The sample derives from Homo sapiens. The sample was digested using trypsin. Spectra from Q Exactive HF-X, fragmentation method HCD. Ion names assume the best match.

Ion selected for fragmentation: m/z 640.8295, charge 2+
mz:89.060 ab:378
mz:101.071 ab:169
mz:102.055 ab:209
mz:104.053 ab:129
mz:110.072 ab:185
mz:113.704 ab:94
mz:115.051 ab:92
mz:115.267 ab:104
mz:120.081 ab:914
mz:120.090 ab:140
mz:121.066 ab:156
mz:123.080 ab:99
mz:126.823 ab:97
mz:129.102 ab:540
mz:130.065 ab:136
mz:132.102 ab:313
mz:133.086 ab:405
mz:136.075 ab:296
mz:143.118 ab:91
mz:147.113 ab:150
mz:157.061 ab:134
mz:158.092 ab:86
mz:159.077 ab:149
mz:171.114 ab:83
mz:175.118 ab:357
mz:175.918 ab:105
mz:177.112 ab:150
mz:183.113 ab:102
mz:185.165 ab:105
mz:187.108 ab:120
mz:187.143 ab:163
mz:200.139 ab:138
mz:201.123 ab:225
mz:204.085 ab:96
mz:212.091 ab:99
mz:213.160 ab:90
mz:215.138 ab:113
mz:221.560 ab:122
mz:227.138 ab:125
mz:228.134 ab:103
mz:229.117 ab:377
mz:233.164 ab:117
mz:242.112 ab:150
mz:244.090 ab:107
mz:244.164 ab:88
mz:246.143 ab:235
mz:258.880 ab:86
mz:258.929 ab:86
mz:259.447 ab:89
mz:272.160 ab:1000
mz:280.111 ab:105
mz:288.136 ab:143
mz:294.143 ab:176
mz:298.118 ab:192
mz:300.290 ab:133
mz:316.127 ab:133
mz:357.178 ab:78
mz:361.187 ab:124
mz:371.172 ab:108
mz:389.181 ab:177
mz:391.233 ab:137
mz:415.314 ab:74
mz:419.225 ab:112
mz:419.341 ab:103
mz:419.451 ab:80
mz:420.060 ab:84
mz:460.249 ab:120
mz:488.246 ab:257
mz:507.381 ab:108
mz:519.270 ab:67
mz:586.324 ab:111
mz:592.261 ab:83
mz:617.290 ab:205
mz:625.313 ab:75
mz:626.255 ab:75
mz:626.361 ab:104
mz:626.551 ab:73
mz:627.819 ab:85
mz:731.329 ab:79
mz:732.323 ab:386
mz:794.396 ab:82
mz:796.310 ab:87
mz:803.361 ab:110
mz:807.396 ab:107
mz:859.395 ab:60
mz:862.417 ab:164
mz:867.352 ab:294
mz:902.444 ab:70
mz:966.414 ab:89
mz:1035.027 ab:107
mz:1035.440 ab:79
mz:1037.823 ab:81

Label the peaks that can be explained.
102.055 immonium E
120.081 immonium F
132.102 y1
159.077 b2
228.134 y2-H2O
229.117 y2-NH3
242.112 PGS internal
244.164 a3
246.143 y2
272.160 b3
357.178 y3-H2O
389.181 FPGS internal
391.233 a4
419.225 b4
488.246 PGSFV internal
617.290 PGSFVE internal
807.396 b8
862.417 y8

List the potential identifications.
  TGLFPGSFVENI - confident, 99%

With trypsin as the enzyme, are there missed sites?
Count: 0.

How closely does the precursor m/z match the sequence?
m/z calculated: 640.8297. Resulting error: -0.3 ppm.

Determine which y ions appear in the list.
y1, y2 and y8.

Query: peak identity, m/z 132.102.
The identity of the m/z 132.102 peak is y1: the last residue (I), charge 1+.